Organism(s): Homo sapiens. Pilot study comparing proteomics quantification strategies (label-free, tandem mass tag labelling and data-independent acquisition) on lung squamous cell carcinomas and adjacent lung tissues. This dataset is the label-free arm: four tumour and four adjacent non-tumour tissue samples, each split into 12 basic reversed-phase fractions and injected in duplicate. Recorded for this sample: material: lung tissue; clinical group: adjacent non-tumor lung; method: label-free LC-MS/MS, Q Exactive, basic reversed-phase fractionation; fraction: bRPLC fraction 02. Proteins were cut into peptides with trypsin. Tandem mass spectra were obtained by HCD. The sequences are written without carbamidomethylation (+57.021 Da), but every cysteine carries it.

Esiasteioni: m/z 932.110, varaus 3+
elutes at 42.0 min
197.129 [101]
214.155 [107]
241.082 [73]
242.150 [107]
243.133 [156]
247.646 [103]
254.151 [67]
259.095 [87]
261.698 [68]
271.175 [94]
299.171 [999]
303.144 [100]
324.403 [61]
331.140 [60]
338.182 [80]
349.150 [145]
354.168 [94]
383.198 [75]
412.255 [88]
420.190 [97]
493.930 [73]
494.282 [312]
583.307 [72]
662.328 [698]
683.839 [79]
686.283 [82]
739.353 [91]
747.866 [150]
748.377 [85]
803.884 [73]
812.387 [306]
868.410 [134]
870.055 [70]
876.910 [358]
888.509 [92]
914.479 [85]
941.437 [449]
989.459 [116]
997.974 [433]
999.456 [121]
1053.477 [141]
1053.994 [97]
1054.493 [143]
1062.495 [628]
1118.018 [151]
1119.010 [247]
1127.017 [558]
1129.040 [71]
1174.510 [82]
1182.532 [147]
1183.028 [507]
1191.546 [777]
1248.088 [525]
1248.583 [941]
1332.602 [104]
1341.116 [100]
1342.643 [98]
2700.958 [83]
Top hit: LGQLEEELEEEQSNSELLNDRYR via the M+1 peak 90%
Modifications: none; Calculated monoisotopic mass: 2792.3101 Da; Explained intensity: 70%; Backbone bonds with an ion: 13 of 22; Protein: Myosin-14 (MYH14, Q7Z406); Residues: 1755-1777; Species: Homo sapiens; Neutral mass: 2793.308 Da (M+1 peak); Order not shown by the fragments: L1-Q3, S13-N14, S15-D20, Y22-R23
Peak assignments:
ion	m/z
int QL-CO	214.155
int QL	242.150
int LE	243.133
y3(2+)	247.646
a3	271.175
b3	299.171
y2	338.182
b4	412.255
y3	494.282
y9(2+)	583.307
y11(2+)	683.839
y12-NH3(2+)	739.353
y12(2+)	747.866
y13-NH3(2+)	803.884
y13(2+)	812.387
y14(2+)	876.910
y15(2+)	941.437
y16-NH3(2+)	989.459
y16(2+)	997.974
y17(2+)	1062.495
y18-H2O(2+)	1118.018
y18(2+)	1127.017
y19-H2O(2+)	1182.532
y19-NH3(2+)	1183.028
y19(2+)	1191.546
y20(2+)	1248.088
y20(2+) iso1	1248.583